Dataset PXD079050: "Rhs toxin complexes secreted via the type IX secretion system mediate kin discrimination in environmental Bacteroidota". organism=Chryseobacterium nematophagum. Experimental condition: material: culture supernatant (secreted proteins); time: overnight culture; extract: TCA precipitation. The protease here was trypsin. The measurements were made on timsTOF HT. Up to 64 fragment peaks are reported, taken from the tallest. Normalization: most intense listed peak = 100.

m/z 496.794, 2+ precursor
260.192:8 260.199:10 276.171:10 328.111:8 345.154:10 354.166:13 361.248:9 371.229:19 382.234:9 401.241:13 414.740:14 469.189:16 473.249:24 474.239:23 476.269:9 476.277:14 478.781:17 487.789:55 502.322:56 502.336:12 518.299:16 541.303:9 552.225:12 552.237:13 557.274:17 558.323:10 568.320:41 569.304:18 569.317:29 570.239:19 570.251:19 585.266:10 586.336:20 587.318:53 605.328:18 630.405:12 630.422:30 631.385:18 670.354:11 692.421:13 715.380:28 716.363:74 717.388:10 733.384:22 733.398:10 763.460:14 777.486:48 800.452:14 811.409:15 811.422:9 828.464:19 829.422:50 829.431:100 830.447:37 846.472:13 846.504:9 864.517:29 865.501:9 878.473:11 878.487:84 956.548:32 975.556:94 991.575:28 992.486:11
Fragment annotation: y2+ at 260.199; y4+ at 502.322; y5+ at 630.422; y6+ at 777.486; y7+ at 864.517; b6+ at 733.384; b7+ at 846.472; y3-H2O+ at 371.229; y7-H2O+ at 846.504; b3-H2O+ at 345.154; b4-H2O+ at 473.249; b4-NH3+ at 474.239; b5-H2O+ at 586.336; b5-NH3+ at 587.318; b6-H2O+ at 715.380; b6-NH3+ at 716.363; b7-H2O+ at 828.464; b7-H2O++ at 414.740; precursor-H2O++ at 487.789; int. FK at 276.171; int. FKLE at 518.299
Suggested sequence: QSFKLELK
Confidence: 0.99
Alternative assignments: none close
Mods: none | Theoretical neutral mass: 991.5702 Da | Matched intensity: 39% | Bond coverage: 6 of 7 | Source protein: glycine dehydrogenase (aminomethyl-transferring) (gcvP, A0A3M7TGG4) | Location: 445-452 | Measured neutral mass: 991.573 Da